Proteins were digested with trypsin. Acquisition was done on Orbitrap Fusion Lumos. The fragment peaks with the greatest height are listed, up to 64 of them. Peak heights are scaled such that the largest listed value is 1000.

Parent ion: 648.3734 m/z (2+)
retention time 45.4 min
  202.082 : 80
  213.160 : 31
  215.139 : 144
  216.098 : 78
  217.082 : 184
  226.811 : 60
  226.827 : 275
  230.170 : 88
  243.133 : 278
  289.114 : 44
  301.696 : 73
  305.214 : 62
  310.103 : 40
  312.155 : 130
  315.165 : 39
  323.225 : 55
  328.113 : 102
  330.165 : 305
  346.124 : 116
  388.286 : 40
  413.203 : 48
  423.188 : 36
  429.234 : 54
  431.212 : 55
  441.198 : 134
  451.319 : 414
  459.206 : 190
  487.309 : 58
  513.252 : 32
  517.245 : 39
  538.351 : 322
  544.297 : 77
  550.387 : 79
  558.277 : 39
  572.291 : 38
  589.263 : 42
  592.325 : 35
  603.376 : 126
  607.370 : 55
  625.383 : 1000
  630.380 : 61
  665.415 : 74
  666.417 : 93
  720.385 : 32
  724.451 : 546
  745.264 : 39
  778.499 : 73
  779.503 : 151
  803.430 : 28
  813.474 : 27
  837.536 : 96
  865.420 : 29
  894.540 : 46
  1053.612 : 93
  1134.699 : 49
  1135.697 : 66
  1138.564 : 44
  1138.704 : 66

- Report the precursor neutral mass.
  A neutral mass of 1294.732 Da follows from (m/z − 1.00728) × 2.

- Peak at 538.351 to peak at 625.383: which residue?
  gap=87.032; residue=serine (S); residue mass=87.032

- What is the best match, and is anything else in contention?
  IESELVSSK(+304.21)
Assignment confidence: 99%

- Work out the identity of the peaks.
  213.160 = internal LV; 215.139 = a2; 217.082 = internal ES; 243.133 = b2; 305.214 = intact tag; 312.155 = b3-H2O; 328.113 = internal ESE-H2O; 330.165 = b3; 346.124 = internal ESE; 429.234 = internal SELV; 431.212 = a4; 441.198 = b4-H2O; 451.319 = y1; 459.206 = b4; 538.351 = y2; 544.297 = a5; 572.291 = b5; 607.370 = y3-H2O; 625.383 = y3; 724.451 = y4; 837.536 = y5; 1053.612 = y7

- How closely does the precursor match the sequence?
  Since the calculated m/z is 648.3725, the error works out to +1.4 ppm.

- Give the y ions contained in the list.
  y1, y2, y3, y4, y5 and y7.